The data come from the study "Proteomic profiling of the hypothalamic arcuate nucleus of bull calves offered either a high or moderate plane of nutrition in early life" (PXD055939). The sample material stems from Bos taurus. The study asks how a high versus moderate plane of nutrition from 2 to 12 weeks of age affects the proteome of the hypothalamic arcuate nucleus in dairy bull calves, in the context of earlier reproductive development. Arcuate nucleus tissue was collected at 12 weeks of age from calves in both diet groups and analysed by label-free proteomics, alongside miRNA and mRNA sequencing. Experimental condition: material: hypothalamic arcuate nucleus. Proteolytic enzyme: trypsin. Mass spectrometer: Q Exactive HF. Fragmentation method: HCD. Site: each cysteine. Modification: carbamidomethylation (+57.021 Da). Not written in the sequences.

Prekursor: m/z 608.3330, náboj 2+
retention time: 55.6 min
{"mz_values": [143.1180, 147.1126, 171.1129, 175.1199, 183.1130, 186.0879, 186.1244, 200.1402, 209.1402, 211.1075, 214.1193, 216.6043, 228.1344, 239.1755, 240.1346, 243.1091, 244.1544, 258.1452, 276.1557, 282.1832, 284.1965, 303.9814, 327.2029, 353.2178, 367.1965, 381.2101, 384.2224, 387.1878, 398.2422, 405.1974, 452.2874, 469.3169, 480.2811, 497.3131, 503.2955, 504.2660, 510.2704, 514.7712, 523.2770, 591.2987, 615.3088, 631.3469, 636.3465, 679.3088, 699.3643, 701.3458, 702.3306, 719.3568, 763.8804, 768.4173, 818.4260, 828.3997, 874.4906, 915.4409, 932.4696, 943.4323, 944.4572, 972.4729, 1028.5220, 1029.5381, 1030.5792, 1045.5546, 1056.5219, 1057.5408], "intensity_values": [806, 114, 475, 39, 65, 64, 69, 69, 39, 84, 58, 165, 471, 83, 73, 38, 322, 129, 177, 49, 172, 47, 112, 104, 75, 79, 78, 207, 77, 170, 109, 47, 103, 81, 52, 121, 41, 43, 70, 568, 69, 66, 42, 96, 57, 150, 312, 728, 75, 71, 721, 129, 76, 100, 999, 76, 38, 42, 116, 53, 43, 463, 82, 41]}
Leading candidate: GILNVQSVEEK - almost certain
Mods: none
Theoretical neutral mass: 1214.6507 Da
Mass error: +0.6 ppm
Matched intensity: 75%
Bond coverage: 9 of 10
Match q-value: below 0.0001
Residues whose order the peaks leave open: G1-I2
Annotation: 147.1126 = y1, 276.1557 = y2, 405.1974 = y3, 504.2660 = y4, 591.2987 = y5, 719.3568 = y6, 818.4260 = y7, 932.4696 = y8, 1045.5546 = y9, 523.2770 = y9++, 171.1129 = b2, 284.1965 = b3, 398.2422 = b4, 497.3131 = b5, 258.1452 = y2-H2O, 387.1878 = y3-H2O, 701.3458 = y6-H2O, 702.3306 = y6-NH3, 915.4409 = y8-NH3, 1028.5220 = y9-NH3, 514.7712 = y9-NH3++, 381.2101 = b4-NH3, 480.2811 = b5-NH3, 143.1180 = a2, 469.3169 = a5, 186.1244 = int. NV-CO, 200.1402 = int. LN-CO, 214.1193 = int. NV, 228.1344 = int. LN, 327.2029 = int. LNV